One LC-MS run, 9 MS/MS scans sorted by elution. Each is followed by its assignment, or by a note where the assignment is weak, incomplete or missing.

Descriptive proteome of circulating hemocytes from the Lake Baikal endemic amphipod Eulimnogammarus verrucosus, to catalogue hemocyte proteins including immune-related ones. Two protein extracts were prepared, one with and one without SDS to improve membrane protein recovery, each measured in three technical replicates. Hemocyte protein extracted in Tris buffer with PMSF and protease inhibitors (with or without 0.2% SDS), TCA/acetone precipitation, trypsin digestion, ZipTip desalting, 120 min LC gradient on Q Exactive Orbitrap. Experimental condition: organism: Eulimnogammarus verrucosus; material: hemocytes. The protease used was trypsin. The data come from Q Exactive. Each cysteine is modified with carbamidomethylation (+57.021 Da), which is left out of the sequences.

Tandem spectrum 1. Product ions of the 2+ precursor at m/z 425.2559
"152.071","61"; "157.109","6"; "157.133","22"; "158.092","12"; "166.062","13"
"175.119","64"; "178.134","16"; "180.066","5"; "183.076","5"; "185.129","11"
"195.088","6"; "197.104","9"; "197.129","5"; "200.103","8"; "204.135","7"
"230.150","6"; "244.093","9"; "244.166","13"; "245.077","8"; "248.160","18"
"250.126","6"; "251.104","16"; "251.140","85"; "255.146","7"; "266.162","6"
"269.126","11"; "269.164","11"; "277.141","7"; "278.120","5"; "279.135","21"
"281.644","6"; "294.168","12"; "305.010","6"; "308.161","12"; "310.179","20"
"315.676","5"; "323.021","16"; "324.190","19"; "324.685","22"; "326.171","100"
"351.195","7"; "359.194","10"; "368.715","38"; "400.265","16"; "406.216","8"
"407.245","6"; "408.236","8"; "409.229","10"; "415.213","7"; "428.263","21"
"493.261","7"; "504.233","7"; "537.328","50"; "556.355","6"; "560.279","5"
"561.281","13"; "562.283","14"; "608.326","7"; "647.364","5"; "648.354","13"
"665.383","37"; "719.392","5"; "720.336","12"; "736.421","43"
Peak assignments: 157.133 -> a2, 185.129 -> b2, 244.166 -> y2, 269.164 -> y4++, 324.685 -> y5-NH3++, 368.715 -> y6++, 400.265 -> y3, 493.261 -> int AQHR, 537.328 -> y4, 648.354 -> y5-NH3, 665.383 -> y5, 719.392 -> y6-NH3, 736.421 -> y6
Candidate sequences: {"IAQHRPK": "85%", "none of these": "15%"}

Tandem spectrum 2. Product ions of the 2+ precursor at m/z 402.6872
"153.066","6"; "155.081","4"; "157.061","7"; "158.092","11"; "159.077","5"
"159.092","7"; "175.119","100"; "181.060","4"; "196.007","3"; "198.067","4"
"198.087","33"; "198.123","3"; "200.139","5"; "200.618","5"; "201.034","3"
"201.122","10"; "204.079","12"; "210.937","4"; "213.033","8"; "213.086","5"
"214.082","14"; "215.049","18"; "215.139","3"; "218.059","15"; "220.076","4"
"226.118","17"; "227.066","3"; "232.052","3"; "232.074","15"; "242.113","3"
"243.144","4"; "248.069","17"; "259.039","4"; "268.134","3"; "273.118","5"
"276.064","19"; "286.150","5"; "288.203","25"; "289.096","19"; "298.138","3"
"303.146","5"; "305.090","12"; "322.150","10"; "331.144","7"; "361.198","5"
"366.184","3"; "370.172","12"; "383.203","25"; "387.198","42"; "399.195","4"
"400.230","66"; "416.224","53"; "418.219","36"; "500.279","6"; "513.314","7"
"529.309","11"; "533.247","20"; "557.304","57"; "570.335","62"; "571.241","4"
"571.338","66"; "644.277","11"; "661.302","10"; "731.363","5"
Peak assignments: none made
Candidate sequences: none found

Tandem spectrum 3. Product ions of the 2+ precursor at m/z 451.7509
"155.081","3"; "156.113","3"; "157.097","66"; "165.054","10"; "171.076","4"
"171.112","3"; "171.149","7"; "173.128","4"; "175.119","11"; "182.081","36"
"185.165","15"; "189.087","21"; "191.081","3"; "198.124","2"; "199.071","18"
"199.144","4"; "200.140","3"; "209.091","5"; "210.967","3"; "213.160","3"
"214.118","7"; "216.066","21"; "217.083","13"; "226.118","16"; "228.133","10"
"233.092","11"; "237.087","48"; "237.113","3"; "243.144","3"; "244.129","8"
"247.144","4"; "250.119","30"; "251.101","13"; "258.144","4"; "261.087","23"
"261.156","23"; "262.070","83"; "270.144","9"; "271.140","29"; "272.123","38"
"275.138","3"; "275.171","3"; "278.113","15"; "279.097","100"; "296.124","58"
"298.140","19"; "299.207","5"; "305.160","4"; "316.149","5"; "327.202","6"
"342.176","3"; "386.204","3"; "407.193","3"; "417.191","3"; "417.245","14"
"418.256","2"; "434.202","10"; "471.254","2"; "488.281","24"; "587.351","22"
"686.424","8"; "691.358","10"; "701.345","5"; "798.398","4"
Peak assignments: 189.087 -> a2, 199.071 -> b2-H2O, 217.083 -> b2, 243.144 -> y2-H2O, 244.129 -> y2-NH3, 261.156 -> y2, 298.140 -> b3-H2O, 316.149 -> b3, 471.254 -> y4-NH3, 488.281 -> y4, 587.351 -> y5, 686.424 -> y6
Candidate sequences: {"ESVVQVNK": "55%", "none of these": "45%"}

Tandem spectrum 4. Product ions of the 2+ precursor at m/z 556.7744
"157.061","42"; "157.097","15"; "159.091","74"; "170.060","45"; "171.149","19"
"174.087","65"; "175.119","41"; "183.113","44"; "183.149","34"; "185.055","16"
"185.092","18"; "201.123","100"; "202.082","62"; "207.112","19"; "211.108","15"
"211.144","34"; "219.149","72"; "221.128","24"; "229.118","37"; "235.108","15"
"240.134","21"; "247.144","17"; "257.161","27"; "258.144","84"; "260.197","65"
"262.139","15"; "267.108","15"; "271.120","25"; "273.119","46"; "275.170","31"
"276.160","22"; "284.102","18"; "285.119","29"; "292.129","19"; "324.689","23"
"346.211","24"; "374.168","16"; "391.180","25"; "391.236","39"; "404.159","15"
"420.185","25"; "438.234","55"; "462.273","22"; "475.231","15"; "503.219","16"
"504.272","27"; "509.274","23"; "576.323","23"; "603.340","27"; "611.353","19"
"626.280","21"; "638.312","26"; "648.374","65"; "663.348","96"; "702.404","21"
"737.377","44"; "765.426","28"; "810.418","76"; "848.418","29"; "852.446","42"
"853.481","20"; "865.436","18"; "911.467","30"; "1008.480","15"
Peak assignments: 174.087 -> a2, 185.055 -> b2-NH3, 202.082 -> b2, 260.197 -> y2, 273.119 -> int SNA, 285.119 -> b3-H2O, 391.236 -> y3, 404.159 -> int SNAM, 420.185 -> int FSNA, 462.273 -> y4, 576.323 -> y5, 663.348 -> y6, 810.418 -> y7, 911.467 -> y8
Candidate sequences: {"NSTFSNAMLK": "99%"}

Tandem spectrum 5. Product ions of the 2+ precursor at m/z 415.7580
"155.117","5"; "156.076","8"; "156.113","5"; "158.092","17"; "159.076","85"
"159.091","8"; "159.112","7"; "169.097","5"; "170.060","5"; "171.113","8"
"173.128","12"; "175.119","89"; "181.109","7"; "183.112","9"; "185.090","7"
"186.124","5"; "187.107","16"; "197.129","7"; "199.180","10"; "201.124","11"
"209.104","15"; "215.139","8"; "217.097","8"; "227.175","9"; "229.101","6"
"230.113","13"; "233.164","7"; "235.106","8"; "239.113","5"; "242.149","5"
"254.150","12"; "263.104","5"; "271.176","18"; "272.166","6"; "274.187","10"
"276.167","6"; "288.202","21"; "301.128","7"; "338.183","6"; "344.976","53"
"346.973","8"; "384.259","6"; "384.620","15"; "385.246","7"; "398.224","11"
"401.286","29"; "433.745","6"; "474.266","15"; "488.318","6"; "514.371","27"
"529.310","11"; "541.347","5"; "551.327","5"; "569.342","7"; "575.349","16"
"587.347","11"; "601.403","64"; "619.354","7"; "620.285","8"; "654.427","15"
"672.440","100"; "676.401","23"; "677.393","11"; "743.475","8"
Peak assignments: 158.092 -> y1-NH3, 159.076 -> b2, 173.128 -> int SI-CO, 175.119 -> y1, 183.112 -> int SI-H2O, 199.180 -> int II-CO, 201.124 -> int SI, 227.175 -> int II, 230.113 -> b3, 271.176 -> y2-NH3, 288.202 -> y2, 384.259 -> y3-NH3, 385.246 -> int ASII, 401.286 -> y3, 514.371 -> y4, 601.403 -> y5, 654.427 -> y6-H2O, 672.440 -> y6, 743.475 -> y7
Candidate sequences: {"SAASIILR": "98%"}

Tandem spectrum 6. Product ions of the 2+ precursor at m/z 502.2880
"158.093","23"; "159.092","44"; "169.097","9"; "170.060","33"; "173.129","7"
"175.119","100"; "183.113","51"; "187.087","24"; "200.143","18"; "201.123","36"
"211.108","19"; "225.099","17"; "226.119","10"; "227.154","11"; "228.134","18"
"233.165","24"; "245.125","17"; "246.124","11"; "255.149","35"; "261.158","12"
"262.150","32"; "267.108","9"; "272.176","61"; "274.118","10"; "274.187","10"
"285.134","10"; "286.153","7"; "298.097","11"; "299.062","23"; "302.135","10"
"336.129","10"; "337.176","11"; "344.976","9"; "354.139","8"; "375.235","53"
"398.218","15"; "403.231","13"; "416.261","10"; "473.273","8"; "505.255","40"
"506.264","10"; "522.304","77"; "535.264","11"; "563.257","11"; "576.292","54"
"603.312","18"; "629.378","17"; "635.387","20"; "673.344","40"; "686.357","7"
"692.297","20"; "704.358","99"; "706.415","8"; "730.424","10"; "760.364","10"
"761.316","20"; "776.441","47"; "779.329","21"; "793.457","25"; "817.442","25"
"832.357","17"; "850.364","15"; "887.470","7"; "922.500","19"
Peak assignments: 158.093 -> y1-NH3, 175.119 -> y1, 211.108 -> b2-NH3, 228.134 -> b2, 286.153 -> y2-NH3, 416.261 -> y3, 629.378 -> y5, 776.441 -> y6, 887.470 -> y7-NH3
Candidate sequences: {"VQFNVIQR": "55%", "none of these": "45%"}

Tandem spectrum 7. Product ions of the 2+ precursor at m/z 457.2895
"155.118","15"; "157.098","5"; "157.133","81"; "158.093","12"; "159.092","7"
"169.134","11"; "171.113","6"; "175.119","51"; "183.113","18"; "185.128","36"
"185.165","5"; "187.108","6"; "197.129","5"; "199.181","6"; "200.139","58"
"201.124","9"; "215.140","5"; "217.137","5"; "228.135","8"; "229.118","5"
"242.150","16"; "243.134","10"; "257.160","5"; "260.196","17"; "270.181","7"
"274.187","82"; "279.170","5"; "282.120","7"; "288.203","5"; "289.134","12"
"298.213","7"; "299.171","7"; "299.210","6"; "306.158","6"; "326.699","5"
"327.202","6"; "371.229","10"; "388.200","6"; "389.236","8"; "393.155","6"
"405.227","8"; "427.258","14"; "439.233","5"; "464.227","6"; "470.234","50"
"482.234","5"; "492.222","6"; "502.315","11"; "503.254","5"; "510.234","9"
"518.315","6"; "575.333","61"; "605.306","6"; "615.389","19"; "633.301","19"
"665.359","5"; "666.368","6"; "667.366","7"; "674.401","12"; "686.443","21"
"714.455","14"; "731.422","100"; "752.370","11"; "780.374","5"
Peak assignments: none made
Candidate sequences: not identified

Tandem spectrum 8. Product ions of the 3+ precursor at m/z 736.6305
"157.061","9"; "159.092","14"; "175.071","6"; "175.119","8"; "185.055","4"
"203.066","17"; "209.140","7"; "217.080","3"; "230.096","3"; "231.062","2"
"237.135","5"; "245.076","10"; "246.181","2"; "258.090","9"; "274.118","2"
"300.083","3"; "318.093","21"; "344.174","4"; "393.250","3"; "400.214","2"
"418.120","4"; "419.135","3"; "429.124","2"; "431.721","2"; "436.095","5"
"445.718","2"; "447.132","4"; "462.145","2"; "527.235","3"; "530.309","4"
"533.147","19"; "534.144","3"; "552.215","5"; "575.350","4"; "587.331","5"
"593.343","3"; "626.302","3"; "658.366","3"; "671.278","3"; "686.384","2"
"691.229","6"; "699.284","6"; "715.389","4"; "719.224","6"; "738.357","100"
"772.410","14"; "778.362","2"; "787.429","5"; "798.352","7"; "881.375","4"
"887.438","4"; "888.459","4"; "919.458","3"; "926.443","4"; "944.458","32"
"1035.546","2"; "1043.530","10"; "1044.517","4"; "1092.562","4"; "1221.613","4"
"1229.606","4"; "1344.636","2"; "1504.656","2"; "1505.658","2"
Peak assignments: none made
Candidate sequences: no peptide assigned

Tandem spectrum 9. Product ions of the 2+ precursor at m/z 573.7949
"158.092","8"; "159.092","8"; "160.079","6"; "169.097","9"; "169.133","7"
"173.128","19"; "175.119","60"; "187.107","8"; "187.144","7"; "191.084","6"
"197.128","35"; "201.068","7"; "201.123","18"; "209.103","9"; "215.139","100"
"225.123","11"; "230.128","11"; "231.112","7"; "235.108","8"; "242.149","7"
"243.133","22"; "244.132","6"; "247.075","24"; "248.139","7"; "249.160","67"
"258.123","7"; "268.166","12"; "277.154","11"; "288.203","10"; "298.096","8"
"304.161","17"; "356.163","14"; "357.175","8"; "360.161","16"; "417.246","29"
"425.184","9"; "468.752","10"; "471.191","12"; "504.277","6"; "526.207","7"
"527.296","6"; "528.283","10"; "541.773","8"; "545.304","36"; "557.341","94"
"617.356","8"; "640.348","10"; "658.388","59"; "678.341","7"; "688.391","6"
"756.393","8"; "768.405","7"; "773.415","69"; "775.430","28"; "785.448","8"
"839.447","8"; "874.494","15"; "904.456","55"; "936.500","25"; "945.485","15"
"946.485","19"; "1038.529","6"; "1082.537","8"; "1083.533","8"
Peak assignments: 158.092 -> y1-NH3, 175.119 -> y1, 215.139 -> a2, 225.123 -> b2-H2O, 242.149 -> int LQ, 243.133 -> b2, 247.075 -> int MD, 304.161 -> y2, 356.163 -> b3-H2O, 357.175 -> int DLQ, 360.161 -> int LMD, 417.246 -> y3, 471.191 -> b4-H2O, 527.296 -> y4-H2O, 528.283 -> y4-NH3, 545.304 -> y4, 658.388 -> y5, 756.393 -> y6-NH3, 773.415 -> y6, 904.456 -> y7
Candidate sequences: {"ELMDLQLER": "99%"}